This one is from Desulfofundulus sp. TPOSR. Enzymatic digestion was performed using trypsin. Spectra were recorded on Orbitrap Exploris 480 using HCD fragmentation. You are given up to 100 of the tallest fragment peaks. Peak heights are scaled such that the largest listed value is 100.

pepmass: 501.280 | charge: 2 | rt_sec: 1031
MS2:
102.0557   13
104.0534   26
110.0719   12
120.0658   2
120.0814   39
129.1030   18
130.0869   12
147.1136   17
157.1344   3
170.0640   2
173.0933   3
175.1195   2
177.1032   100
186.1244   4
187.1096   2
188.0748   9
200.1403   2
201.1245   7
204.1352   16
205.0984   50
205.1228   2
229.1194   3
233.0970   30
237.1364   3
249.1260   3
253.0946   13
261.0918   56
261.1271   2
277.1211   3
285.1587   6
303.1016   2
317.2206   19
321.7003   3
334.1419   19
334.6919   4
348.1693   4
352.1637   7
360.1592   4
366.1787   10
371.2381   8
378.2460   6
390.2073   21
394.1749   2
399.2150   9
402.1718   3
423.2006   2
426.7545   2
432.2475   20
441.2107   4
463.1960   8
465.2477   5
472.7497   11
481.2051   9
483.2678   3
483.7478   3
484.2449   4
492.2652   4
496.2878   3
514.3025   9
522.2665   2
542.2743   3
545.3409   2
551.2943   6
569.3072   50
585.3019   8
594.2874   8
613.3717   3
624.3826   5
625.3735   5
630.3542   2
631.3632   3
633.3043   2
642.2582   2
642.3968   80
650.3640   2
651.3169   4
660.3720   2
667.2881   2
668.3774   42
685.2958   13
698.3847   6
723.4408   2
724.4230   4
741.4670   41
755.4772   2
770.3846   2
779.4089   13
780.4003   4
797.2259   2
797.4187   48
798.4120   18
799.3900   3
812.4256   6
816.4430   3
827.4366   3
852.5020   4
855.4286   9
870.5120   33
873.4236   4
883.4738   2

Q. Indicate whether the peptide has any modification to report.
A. None to report.

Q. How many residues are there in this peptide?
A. 8 amino acid residues.

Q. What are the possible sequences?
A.
1) MEVPRLEK - 0.95

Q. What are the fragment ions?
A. 102.06 (E immonium), 104.05 (M immonium), 129.10 (y1-H2O), 130.09 (y1-NH3), 147.11 (y1), 233.10 (a2), 261.09 (b2), 321.70 (y5++), 360.16 (b3), 371.24 (y6++), 426.75 (y7-H2O++), 492.27 (parent-H2O++), 496.29 (internal PRLE), 545.34 (y4), 624.38 (y5-H2O), 625.37 (y5-NH3), 642.40 (y5), 723.44 (y6-H2O), 724.42 (y6-NH3), 741.47 (y6), 852.50 (y7-H2O), 855.43 (b7), 870.51 (y7)

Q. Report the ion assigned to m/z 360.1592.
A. The identity of the m/z 360.1592 peak is b3: the first 3 residues (MEV), charge 1+.

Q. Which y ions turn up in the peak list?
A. y1, y4, y5, y6 and y7.

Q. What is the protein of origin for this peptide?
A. Large ribosomal subunit protein uL5 (rplE, A0A1M6G908, Desulfofundulus thermosubterraneus), residues 26 to 33.

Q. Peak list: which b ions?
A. b2, b3 and b7.